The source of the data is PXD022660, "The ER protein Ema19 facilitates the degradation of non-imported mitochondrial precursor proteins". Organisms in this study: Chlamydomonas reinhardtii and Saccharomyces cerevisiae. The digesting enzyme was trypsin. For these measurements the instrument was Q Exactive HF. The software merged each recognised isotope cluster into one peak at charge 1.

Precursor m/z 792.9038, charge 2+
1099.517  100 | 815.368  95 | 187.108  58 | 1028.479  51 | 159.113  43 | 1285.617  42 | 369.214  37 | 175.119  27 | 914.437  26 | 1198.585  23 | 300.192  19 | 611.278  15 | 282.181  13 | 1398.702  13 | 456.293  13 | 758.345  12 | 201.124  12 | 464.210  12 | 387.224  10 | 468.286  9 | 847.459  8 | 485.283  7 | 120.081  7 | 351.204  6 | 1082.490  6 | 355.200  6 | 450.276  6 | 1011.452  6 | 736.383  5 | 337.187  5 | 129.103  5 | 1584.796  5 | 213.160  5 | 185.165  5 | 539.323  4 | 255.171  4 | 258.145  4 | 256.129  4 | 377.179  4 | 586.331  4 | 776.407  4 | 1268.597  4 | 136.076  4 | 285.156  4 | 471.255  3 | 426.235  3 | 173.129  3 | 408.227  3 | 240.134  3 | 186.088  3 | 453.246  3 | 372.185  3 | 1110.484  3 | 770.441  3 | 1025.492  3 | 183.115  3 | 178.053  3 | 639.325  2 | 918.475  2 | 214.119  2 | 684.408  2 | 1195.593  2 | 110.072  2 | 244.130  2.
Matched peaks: 175.119 [y1], 377.179 [y3], 464.210 [y4], 611.278 [y5], 758.345 [y6], 815.368 [y7], 914.437 [y8], 1028.479 [y9], 1099.517 [y10], 1198.585 [y11], 1285.617 [y12], 1398.702 [y13], 187.108 [b2], 300.192 [b3], 387.224 [b4], 770.441 [b8], 1011.452 [y9-NH3], 1082.490 [y10-NH3], 1268.597 [y12-NH3], 282.181 [b3-H2O], 369.214 [b4-H2O], 468.286 [b5-H2O], 539.323 [b6-H2O], 159.113 [a2], 1584.796 [p], 173.129 [int(LS-CO)], 183.115 [int(LS-H2O)], 185.165 [int(VL-CO)], 186.088 [int(AN)], 201.124 [int(LS)], 213.160 [int(VL)], 214.119 [int(NV)], 240.134 [int(SVA-H2O)], 258.145 [int(SVA)], 285.156 [int(VAN)], 372.185 [int(SVAN)], 120.081 [imm. F]
Best candidate: SVLSVANVGFFSSDR 99%
Error: -0.8 ppm | Explained intensity: 86% | Bonds covered: 12 of 14 | From protein: Glycogen phosphorylase (GPH1, P06738) | Residues whose order the peaks leave open: S1-V2, S13-D14